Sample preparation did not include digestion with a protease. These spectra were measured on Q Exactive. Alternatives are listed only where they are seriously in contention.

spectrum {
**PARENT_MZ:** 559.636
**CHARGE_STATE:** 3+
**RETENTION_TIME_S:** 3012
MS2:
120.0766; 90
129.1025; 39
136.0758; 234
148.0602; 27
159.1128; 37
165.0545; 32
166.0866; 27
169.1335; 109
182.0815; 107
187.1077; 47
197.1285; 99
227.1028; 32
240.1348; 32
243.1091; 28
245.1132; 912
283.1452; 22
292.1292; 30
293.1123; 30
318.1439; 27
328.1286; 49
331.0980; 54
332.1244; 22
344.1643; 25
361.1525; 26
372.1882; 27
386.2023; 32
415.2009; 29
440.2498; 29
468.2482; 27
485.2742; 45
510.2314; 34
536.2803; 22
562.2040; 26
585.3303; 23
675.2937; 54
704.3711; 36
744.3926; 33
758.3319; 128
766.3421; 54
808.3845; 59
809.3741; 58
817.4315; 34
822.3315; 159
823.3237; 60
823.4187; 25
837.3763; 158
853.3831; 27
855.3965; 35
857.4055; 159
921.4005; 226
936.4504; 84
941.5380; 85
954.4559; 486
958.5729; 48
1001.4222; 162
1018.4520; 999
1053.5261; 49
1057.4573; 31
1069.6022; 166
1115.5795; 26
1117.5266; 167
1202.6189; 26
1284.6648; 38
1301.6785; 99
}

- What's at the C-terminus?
  That is glutamate (E).

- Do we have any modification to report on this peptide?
  No, none to report.

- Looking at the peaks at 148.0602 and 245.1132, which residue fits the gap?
  A gap of 97.0530 fits proline (P), residue mass 97.0528.

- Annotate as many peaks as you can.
  y1 +E	148.0602
y2 +P	245.1132
b2 +VS	187.1077
b4 +AN	372.1882
b5 +L	485.2742
b9	941.5380
b10 +Q	1069.6022
y2-H2O	227.1028
b3-H2O	240.1348
b5-NH3	468.2482
b12-H2O	1301.6785
a2	159.1128
int(SANL)	386.2023
immonium Y	136.0758

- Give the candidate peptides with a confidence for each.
  VSANLKTLNQYSIPE
Reliability: firm
Competing matches: -

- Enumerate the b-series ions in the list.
  b2, b4, b5, b9 and b10.

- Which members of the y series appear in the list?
  y1 and y2.

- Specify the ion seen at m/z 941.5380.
  m/z 941.5380 is assigned as b9, that is, the first 9 residues (VSANLKTLN), charge 1+.